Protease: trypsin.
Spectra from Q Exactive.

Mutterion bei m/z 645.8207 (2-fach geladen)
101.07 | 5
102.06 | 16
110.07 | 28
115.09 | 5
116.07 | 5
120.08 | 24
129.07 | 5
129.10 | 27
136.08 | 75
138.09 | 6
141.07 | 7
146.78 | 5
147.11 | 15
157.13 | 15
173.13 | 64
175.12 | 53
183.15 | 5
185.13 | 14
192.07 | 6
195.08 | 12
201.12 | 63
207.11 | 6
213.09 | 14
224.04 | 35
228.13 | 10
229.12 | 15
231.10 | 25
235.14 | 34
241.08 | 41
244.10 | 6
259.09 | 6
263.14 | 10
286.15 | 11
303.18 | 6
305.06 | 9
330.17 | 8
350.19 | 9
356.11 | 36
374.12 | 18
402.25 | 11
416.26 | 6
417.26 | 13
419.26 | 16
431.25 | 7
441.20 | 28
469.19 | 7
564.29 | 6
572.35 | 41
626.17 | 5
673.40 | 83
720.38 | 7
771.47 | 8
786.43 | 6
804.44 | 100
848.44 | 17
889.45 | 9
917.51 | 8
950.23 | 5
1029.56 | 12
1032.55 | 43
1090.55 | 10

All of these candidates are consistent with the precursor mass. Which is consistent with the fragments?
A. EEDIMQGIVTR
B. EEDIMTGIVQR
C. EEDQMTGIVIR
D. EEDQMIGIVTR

B

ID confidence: 0.99
Assignments: imm Q at 101.07; a(1) at 102.06; y(1) at 175.12; int. DI-CO at 201.12; int. VQ at 228.13; int. DI at 229.12; a(2) at 231.10; b(2)-H2O at 241.08; b(2) at 259.09; y(2)-NH3 at 286.15; y(2) at 303.18; b(3)-H2O at 356.11; b(3) at 374.12; y(3) at 402.25; b(4)-H2O at 469.19; y(5) at 572.35; y(6) at 673.40; y(7)-H2O at 786.43; y(7) at 804.44; y(8) at 917.51; y(9) at 1032.55